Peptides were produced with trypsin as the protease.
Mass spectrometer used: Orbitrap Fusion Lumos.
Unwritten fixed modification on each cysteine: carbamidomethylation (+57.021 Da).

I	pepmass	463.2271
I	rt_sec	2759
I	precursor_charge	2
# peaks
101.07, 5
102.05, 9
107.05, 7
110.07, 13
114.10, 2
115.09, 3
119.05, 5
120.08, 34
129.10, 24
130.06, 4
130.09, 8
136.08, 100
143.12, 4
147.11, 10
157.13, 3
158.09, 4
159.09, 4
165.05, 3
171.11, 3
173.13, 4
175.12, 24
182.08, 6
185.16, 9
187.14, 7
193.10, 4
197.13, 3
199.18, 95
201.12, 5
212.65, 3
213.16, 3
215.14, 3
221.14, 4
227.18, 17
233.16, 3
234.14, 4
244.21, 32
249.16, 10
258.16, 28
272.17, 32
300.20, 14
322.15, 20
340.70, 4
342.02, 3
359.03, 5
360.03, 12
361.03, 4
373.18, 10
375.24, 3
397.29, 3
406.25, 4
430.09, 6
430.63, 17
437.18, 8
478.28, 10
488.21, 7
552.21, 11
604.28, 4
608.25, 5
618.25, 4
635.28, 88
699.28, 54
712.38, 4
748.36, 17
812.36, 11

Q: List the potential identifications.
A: IIFDDM[Oxidation]R
Certainty: 0.99
Runners-up: n/a

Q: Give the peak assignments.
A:
y1	175.12
y2	322.15
y3	437.18
y4	552.21
y5	699.28
y6	812.36
b2	227.18
y1-NH3	158.09
y2-CH4SO	258.16
y3-CH4SO	373.18
y4-CH4SO	488.21
y5-CH4SO	635.28
y6-CH4SO	748.36
a2	199.18
immonium F	120.08

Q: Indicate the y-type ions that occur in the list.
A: y1, y2, y3, y4, y5 and y6.

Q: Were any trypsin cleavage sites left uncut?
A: None were missed.